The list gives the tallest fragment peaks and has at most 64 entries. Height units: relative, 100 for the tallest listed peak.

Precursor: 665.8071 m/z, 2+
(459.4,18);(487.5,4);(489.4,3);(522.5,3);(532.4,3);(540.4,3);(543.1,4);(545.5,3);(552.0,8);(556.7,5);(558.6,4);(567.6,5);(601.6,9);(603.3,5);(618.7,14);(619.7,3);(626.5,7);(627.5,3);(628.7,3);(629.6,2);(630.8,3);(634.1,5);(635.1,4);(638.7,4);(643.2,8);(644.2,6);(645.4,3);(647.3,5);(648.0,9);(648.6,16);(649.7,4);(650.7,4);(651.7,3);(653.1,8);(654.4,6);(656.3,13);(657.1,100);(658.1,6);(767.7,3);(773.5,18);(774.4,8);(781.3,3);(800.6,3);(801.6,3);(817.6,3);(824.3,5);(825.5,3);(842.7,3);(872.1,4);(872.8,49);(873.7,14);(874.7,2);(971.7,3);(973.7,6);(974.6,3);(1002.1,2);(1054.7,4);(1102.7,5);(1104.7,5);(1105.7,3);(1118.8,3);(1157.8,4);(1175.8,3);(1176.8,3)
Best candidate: EVETVFHEFGH
Probability correct: 99%
Elemental formula: C61H83N15O19; Explained intensity: 54%; Bonds covered: 10 of 10; Neutral mass: 1329.600 Da
Identified fragments:
- 657.1: prec-H2O^2
- 872.8: y7
- 773.5: y6
- 459.4: b4
- 873.7: y7 isotope
- 601.6: y10^2
- 774.4: y6 isotope
- 626.5: y5
- 973.7: y8
- 1102.7: y9
- 971.7: b8
- 540.4: b5-H2O
- 627.5: y5 isotope
- 974.6: y8 isotope
- 1175.8: b10
- 489.4: y4
- 1176.8: b10 isotope
- 1118.8: b9
- 842.7: b7

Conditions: Sample: Selaginella moellendorffii. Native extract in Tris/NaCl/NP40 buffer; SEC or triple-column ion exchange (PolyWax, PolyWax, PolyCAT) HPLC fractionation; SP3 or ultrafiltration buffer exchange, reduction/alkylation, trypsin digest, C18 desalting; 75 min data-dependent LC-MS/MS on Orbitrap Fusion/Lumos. Conditions of this sample: run type: fraction series; material: green tissue; extract: native protein extract, size exclusion chromatography; fraction: SEC fraction 26. Digest: trypsin. Measurements were performed with Orbitrap Fusion Lumos as the instrument. Expect fragment mass errors of up to 0.5 m/z.